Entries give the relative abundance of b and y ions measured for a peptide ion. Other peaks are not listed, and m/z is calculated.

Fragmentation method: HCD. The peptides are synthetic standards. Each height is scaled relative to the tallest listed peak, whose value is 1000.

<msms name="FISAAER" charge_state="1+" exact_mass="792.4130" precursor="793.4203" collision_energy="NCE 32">
<mz>175.119 261.160 304.162 348.192 375.199 419.229 490.266</mz>
<h>1000 310 100 200 80 120 120</h>
<ion>"y(1)" "b(2)" "y(2)" "b(3)" "y(3)" "b(4)" "b(5)"</ion>
</msms>

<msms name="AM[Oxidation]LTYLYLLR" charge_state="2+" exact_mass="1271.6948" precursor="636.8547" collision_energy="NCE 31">
<mz>175.119 219.080 288.203 332.164 401.287 433.212 564.350 601.336 677.434 840.498 941.545 1054.630</mz>
<h>100 630 60 120 90 60 260 10 300 570 820 1000</h>
<ion>"y(1)" "b(2)" "y(2)" "b(3)" "y(3)" "b(4)" "y(4)" "y(9)++" "y(5)" "y(6)" "y(7)" "y(8)"</ion>
</msms>

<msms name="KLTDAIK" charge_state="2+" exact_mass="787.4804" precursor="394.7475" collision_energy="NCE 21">
<mz>147.113 242.186 260.197 331.234 446.261 458.261 529.298 547.309 642.382 660.393</mz>
<h>800 86 57 343 143 229 143 686 486 1000</h>
<ion>"y(1)" "b(2)" "y(2)" "y(3)" "y(4)" "b(4)" "b(5)" "y(5)" "b(6)" "y(6)"</ion>
</msms>

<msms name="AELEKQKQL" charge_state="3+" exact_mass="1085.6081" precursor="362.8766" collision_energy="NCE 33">
<mz>132.102 201.087 260.160 322.708 350.187 387.229 388.255 443.771 516.314 644.409 773.452</mz>
<h>545 1000 303 364 242 242 667 182 242 818 515</h>
<ion>"y(1)" "b(2)" "y(2)" "y(5)++" "b(6)++" "y(6)++" "y(3)" "y(7)++" "y(4)" "y(5)" "y(6)"</ion>
</msms>